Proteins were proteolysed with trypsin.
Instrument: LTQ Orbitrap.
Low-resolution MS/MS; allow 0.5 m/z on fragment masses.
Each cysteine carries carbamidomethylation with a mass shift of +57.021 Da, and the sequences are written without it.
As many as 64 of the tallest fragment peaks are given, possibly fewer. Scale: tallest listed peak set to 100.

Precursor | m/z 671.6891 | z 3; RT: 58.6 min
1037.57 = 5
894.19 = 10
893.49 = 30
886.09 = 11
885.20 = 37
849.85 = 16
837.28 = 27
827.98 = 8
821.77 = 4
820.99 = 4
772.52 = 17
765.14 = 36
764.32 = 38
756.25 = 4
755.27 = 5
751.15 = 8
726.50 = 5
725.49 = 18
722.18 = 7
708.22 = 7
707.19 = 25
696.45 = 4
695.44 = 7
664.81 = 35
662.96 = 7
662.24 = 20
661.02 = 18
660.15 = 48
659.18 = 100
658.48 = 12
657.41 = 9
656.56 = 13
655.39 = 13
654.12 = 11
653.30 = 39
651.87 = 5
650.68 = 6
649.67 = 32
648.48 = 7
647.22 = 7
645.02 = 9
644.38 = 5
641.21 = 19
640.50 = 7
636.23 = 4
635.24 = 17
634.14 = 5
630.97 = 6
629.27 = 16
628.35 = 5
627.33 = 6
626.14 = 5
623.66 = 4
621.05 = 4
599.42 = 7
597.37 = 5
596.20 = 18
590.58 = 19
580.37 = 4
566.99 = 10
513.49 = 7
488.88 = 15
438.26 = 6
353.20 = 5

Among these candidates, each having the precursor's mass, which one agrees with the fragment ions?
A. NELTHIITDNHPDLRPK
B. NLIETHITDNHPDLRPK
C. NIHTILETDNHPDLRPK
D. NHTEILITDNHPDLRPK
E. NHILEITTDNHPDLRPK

B = NLIETHITDNHPDLRPK. Matched b and y ions by option: 11 for A, 15 for B, 11 for C, 12 for D and 10 for E.

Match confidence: 0.99
Annotated peaks: y8 2+ (488.88) | y4 (513.49) | y15 3+ (596.20) | b11 2+ (645.02) | y11 2+ (653.30) | y6 (725.49) | y6 iso1 (726.50) | b13 2+ (751.15) | y13 2+ (772.52) | y14 2+ (837.28) | y15 2+ (893.49) | b9 (1037.57)